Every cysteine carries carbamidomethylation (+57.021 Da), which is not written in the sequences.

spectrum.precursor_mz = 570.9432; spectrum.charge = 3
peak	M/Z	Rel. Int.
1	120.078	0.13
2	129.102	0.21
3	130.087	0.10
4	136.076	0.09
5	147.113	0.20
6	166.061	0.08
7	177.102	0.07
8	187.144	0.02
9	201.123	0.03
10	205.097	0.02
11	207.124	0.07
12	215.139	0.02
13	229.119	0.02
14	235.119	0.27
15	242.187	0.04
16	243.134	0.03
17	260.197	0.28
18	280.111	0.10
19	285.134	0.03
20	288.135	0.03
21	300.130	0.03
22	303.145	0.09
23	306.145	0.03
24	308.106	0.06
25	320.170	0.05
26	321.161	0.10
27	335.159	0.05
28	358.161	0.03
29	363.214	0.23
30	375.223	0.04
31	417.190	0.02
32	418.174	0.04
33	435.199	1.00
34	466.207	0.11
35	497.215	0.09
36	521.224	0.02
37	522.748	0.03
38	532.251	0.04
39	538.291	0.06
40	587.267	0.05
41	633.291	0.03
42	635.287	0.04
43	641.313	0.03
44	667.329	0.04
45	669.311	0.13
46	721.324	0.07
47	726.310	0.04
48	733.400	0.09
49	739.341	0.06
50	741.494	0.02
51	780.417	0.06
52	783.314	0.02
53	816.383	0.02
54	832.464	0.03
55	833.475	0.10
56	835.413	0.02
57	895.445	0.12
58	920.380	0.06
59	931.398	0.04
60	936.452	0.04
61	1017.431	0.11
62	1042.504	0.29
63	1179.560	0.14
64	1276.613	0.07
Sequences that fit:
1) YRDPHFDLEYDLK - 0.99
Mods: none; Elemental formula: C79H111N19O24; Calculated monoisotopic mass: 1709.8049 Da; Backbone bonds with an ion: 11 of 12; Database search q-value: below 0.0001; Precursor neutral mass: 1709.808 Da
Fragment ions: 147.113 -> y1; 260.197 -> y2; 375.223 -> y3; 538.291 -> y4; 667.329 -> y5; 780.417 -> y6; 895.445 -> y7; 1042.504 -> y8; 1179.560 -> y9; 1276.613 -> y10; 320.170 -> b2; 435.199 -> b3; 532.251 -> b4; 669.311 -> b5; 335.159 -> b5++; 816.383 -> b6; 931.398 -> b7; 466.207 -> b7++; 522.748 -> b8++; 587.267 -> b9++; 726.310 -> b11++; 129.102 -> y1-H2O; 130.087 -> y1-NH3; 242.187 -> y2-H2O; 303.145 -> b2-NH3; 417.190 -> b3-H2O; 418.174 -> b3-NH3; 641.313 -> a5; 201.123 -> DL-CO internal; 207.124 -> PH-CO internal; 215.139 -> LE-CO internal; 229.119 -> DL internal; 235.119 -> PH internal; 243.134 -> LE internal; 285.134 -> HF internal; 358.161 -> DLE internal; 497.215 -> DPHF internal; 521.224 -> DLEY internal; 739.341 -> PHFDLE internal; 120.078 -> immonium F; 136.076 -> immonium Y

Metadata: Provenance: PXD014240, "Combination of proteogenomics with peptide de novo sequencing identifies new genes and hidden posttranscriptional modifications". Organism of origin: Sordaria macrospora. Proteins were subjected to digestion with trypsin.